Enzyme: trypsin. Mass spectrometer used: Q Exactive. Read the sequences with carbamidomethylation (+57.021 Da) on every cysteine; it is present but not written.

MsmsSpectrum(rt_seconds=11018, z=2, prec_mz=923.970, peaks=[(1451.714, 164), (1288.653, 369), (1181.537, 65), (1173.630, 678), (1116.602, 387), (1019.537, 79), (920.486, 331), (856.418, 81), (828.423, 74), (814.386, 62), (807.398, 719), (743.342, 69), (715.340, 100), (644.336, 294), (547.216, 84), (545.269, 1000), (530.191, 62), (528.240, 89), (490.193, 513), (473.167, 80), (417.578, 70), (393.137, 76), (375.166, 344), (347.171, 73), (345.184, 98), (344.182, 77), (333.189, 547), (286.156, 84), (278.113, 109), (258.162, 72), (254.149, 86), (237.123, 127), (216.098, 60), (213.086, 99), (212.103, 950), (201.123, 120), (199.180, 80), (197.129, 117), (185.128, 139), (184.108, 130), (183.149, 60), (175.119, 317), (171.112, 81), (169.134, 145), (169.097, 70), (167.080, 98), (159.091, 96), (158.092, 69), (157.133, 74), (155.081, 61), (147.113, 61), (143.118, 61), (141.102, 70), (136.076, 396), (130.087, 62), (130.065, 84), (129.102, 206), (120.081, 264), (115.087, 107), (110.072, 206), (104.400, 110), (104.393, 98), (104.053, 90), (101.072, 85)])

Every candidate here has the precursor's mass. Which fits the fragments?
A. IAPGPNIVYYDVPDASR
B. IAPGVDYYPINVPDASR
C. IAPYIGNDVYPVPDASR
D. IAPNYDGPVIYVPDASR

It's D: IAPNYDGPVIYVPDASR.

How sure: near certain
Fragment annotation: imm Y = 136.076, int(AP-CO) = 141.102, int(GP) = 155.081, a2 = 157.133, y1-NH3 = 158.092, int(AP) = 169.097, int(PV-CO) = 169.134, y1 = 175.119, int(PN-CO) = 184.108, b2 = 185.128, int(PV) = 197.129, int(PN) = 212.103, int(PD) = 213.086, int(GPV) = 254.149, int(NY) = 278.113, y3 = 333.189, int(PNY) = 375.166, int(PNYD) = 490.193, y5-NH3 = 528.240, y5 = 545.269, int(PNYDG) = 547.216, y6 = 644.336, y7 = 807.398, y8 = 920.486, y9 = 1019.537, y10 = 1116.602, y11 = 1173.630, y12 = 1288.653, y13 = 1451.714